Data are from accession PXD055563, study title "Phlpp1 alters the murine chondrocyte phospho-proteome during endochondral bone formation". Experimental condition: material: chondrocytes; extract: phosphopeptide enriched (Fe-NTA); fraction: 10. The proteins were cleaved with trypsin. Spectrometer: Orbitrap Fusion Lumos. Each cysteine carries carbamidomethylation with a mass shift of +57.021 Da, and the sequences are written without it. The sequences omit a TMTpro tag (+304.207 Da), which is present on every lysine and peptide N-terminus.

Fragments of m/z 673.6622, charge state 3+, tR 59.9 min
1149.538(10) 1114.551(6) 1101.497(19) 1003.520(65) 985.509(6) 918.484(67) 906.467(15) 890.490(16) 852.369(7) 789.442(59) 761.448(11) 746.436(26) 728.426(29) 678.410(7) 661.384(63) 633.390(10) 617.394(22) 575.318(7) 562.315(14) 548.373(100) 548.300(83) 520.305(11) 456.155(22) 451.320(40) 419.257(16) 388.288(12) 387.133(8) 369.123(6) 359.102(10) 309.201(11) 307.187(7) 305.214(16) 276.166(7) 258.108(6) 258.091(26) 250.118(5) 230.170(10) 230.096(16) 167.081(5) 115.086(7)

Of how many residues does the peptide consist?
Residues: 11.

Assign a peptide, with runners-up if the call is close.
NELQEPCES(+79.97)PK
Est. probability: 0.99

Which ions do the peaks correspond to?
* 230.096 = internal PC-CO
* 258.091 = internal PC
* 258.108 = internal QE
* 305.214 = cleaved tag
* 309.201 = y3-H3PO4 2+
* 369.123 = internal EPC-H2O
* 387.133 = internal EPC
* 419.257 = b1
* 451.320 = y1
* 520.305 = a2
* 548.300 = b2
* 548.373 = y2
* 617.394 = y3-H3PO4
* 633.390 = a3
* 661.384 = b3
* 746.436 = y4-H3PO4
* 761.448 = a4
* 789.442 = b4
* 890.490 = a5
* 906.467 = y5-H3PO4
* 918.484 = b5
* 1003.520 = y6-H3PO4
* 1101.497 = y6